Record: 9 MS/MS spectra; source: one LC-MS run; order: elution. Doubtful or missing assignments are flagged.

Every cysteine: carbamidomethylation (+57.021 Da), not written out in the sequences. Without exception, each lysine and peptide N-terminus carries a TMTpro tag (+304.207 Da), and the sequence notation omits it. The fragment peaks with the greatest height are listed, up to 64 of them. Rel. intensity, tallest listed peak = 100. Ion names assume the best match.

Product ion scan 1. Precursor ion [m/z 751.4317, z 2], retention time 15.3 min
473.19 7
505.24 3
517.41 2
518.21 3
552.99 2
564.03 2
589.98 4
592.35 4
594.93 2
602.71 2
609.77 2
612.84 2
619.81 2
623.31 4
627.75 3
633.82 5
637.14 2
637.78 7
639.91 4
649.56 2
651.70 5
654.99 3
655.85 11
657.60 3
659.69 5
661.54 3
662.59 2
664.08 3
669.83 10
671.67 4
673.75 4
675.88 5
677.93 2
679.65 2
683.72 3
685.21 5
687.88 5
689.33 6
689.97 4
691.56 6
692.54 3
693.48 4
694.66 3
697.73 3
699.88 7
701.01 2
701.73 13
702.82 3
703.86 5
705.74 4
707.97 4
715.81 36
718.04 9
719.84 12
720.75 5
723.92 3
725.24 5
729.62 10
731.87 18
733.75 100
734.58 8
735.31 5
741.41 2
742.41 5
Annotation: no assignments
Peptide: unidentified

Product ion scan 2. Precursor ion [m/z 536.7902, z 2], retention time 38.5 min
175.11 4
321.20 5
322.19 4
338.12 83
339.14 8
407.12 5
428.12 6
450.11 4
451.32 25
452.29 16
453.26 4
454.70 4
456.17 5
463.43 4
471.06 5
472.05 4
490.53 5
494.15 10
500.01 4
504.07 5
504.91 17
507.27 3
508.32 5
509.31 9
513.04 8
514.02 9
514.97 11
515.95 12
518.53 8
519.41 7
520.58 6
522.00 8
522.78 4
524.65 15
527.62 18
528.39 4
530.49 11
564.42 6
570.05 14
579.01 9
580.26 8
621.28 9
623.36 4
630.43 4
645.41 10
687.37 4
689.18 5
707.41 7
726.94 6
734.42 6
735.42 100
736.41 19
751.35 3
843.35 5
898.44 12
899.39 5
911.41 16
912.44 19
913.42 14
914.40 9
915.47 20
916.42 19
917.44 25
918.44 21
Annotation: no assignments
Peptide: unidentified

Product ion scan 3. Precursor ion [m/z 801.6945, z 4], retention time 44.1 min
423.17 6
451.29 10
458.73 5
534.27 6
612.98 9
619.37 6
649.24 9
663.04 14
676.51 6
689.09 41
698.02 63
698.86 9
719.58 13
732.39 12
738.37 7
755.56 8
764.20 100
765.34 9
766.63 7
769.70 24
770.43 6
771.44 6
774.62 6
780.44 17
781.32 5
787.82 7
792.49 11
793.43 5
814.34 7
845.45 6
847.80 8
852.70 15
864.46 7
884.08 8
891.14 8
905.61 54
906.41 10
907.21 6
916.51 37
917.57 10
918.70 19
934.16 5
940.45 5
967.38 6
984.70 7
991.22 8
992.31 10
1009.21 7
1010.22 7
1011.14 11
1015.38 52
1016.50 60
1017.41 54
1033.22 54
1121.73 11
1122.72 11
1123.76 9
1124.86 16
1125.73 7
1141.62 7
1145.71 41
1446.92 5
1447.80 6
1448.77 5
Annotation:
  451.29 y1
  534.27 b2
  612.98 y5^2
  649.24 b3
  663.04 b6^2
  698.02 y7^2
  719.58 b7^2
  755.56 y8^2
  764.20 b4
  765.34 b4 M+1
  792.49 y4
  793.43 y4 M+1
  852.70 y14^3
  884.08 y10^2
  891.14 y15^3
  905.61 b10^2
  918.70 b16^3
  934.16 b11^2
  940.45 y11^2
Peptide: NDDDQKIEQDGIKPEDK (near certain, 98%)

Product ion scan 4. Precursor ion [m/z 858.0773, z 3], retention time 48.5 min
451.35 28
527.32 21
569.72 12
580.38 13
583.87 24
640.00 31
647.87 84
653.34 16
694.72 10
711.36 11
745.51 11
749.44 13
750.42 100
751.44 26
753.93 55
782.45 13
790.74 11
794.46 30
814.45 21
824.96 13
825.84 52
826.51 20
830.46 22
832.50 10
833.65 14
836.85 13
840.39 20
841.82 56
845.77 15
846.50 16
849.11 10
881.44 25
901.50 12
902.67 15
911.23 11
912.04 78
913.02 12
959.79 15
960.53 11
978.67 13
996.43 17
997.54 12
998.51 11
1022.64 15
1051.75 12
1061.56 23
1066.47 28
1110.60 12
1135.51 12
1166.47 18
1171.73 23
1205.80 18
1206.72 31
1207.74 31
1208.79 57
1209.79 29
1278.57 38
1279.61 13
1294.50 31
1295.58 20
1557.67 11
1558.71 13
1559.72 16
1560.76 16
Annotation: no assignments
Peptide: no confident match

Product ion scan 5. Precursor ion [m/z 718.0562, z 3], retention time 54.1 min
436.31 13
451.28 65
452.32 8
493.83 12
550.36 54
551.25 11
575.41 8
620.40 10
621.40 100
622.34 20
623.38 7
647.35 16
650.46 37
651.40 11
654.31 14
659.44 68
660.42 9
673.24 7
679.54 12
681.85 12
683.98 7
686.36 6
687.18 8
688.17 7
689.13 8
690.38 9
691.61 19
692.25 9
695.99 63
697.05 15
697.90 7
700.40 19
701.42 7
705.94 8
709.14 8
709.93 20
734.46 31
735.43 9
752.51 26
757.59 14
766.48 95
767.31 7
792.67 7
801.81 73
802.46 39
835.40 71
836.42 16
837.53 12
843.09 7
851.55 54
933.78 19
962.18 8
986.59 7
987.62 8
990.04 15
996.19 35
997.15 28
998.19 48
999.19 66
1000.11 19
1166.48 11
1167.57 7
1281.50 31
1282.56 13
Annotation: no assignments
Peptide: unknown

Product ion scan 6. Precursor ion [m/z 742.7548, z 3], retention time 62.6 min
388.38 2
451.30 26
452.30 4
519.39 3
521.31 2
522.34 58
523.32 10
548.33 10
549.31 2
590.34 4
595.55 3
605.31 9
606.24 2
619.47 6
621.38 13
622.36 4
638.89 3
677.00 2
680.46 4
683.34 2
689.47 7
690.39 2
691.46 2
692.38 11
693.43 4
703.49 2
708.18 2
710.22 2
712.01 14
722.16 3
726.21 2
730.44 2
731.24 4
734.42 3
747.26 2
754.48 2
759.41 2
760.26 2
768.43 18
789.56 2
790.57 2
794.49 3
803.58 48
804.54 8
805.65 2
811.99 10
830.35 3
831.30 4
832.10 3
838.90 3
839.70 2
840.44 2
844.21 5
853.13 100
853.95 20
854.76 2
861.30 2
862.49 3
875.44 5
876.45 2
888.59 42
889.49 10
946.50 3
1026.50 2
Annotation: no assignments
Peptide: no peptide assigned

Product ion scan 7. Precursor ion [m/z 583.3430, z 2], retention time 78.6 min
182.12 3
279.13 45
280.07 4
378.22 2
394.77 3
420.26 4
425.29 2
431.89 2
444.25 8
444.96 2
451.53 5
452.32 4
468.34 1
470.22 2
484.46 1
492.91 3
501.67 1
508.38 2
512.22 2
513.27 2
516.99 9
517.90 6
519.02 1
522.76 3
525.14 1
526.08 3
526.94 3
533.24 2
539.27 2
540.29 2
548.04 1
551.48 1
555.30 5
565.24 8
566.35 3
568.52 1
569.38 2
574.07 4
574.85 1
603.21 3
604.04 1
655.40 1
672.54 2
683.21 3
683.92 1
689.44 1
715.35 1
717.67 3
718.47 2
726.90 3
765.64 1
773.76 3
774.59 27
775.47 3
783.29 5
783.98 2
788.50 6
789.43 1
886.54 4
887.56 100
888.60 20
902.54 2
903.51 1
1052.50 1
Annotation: no assignments
Peptide: unknown

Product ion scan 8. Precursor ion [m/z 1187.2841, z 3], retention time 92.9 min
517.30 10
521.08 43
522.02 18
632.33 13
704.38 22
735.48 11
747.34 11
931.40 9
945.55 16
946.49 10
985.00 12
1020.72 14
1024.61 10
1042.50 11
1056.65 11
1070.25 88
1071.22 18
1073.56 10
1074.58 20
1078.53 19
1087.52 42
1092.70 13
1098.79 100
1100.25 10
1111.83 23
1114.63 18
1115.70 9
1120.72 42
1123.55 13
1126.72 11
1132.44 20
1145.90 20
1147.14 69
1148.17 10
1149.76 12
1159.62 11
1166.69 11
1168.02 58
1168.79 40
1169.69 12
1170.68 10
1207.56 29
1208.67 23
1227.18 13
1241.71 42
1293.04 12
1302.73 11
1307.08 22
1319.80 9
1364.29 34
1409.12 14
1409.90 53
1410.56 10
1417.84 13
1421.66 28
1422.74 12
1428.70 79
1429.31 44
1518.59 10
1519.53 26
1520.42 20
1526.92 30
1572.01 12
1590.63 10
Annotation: no assignments
Peptide: unidentified

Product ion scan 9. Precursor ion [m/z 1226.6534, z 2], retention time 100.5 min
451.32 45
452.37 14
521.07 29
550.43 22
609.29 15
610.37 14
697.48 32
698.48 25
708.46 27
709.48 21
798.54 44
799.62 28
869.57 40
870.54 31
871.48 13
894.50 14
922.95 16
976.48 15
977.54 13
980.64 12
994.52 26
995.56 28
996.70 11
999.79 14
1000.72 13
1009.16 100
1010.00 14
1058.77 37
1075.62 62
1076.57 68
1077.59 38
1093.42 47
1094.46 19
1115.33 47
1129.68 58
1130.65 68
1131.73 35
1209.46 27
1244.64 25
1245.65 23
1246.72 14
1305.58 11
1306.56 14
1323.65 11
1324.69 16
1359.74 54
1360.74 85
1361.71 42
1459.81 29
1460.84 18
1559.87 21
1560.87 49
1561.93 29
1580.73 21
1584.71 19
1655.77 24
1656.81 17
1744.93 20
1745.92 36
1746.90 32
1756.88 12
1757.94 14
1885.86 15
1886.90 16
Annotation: no assignments
Peptide: none found

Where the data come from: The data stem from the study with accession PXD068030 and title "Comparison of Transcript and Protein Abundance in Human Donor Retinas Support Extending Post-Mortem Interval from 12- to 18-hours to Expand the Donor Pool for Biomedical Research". This one is from Homo sapiens. Experimental condition: material: retina (macular punch inferior to fovea); mixed in multiplex: post-mortem interval 12 h and 18 h, 7 donors; fraction: high pH fraction 22% acetonitrile. The peptides come from proteins digested with trypsin. Spectra from Orbitrap Eclipse, fragmentation method CID. Fragment m/z values are accurate only to about 0.5.